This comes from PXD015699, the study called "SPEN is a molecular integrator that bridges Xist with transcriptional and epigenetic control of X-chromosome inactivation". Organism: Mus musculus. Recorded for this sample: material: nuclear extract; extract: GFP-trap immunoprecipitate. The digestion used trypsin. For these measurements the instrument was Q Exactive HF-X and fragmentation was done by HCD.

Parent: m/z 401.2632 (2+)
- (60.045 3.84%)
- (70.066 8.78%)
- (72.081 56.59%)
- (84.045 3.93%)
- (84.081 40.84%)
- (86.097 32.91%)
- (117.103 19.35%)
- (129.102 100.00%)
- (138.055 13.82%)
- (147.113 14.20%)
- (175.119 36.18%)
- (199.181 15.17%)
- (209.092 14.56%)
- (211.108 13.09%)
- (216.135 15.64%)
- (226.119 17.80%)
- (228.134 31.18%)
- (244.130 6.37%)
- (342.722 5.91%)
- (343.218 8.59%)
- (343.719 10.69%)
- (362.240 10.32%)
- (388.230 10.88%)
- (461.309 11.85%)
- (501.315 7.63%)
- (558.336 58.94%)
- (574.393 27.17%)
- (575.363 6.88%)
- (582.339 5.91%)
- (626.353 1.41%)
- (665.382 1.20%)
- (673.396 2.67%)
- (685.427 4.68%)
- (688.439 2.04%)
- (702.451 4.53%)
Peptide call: VQIVSKK [very high]
PTMs: none
Elemental formula: C36H68N10O10
Precursor error: -0.2 ppm
Matched intensity: 59%
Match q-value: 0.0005
From protein: Microtubule-associated protein 4 (Map4, P27546)
Residues: 965-971
Annotated peaks: 147.11 -> y1 +K, 362.24 -> y3 +SK, 461.31 -> y4 +V, 574.39 -> y5 +I, 702.45 -> y6 +Q, 228.13 -> b2 +VQ, 129.10 -> y1-H2O, 685.43 -> y6-NH3, 342.72 -> y6-H2O 2+, 343.22 -> y6-NH3 2+, 211.11 -> b2-NH3, 60.05 -> S immonium, 72.08 -> V immonium, 84.05 -> Q-NH3 immonium, 84.08 -> K-NH3 immonium, 86.10 -> L/I immonium